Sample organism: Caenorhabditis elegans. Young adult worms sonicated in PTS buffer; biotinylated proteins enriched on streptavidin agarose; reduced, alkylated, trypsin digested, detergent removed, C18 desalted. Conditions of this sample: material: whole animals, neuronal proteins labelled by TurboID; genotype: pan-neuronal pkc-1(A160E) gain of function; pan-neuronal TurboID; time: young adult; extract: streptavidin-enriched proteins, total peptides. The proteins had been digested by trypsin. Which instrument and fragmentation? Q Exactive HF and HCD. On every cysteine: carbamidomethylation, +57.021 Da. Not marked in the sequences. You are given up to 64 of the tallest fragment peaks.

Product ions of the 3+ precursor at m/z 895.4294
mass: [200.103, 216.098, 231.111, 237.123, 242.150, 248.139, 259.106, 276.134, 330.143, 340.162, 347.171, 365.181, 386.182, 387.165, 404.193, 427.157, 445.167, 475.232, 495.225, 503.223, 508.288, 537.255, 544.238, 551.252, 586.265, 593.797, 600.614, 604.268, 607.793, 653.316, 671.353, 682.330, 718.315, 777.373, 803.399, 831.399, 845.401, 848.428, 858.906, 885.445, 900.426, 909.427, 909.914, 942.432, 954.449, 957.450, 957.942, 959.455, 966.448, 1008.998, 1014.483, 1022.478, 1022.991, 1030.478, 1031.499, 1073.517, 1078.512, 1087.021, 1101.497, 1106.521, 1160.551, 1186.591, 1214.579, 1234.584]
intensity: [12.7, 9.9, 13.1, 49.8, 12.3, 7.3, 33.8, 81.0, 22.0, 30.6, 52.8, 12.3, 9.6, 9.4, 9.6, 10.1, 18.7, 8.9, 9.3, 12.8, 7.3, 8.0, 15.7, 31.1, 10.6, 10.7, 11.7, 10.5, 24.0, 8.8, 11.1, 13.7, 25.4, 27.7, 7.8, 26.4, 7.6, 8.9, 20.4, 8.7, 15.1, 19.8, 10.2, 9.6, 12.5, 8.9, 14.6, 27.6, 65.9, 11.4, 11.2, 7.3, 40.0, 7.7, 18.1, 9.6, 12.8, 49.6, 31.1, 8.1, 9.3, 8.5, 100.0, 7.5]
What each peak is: 1214.579 -> b11+, 276.134 -> int. QF, 966.448 -> b18++, 347.171 -> y3-H2O+, 237.123 -> y2+, 1087.021 -> b20++, 1022.991 -> b19++, 259.106 -> b3+, 551.252 -> b10++, 1101.497 -> b10+, 340.162 -> int. PGGQ, 777.373 -> b15++, 607.793 -> b11++, 330.143 -> b4+, 858.906 -> b16++, 909.427 -> b17++, 445.167 -> b5+, 544.238 -> b6+, 900.426 -> b17-H2O++, 957.942 -> b18-NH3++, 231.111 -> a3+, 1078.512 -> b20-NH3++, 503.223 -> int. PGGQY, 200.103 -> int. QA, 954.449 -> b9-H2O+, 365.181 -> y3+, 242.150 -> int. LQ, 1014.483 -> b19-NH3++, 427.157 -> b5-H2O+, 216.098 -> int. TN, 404.193 -> int. QFQ, 495.225 -> y4-NH3+, 1160.551 -> b21++, 475.232 -> int. QFQA, 957.450 -> b18-H2O++, 1186.591 -> a11+, 508.288 -> int. KHEI, 248.139 -> int. QF-CO
Assignment: SGNADVYKHEIPGGQYTNLQFQAF (confidence 0.99)
Formula: C121H174N32O38 | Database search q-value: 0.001 | Source protein: Pyruvate carboxylase 1 (pyc-1, O17732) | Residues: 852-875 | Protein's organism: Caenorhabditis elegans | Residues whose order the peaks leave open: S1-N3, Y7-E10, P12-Q15, A23-F24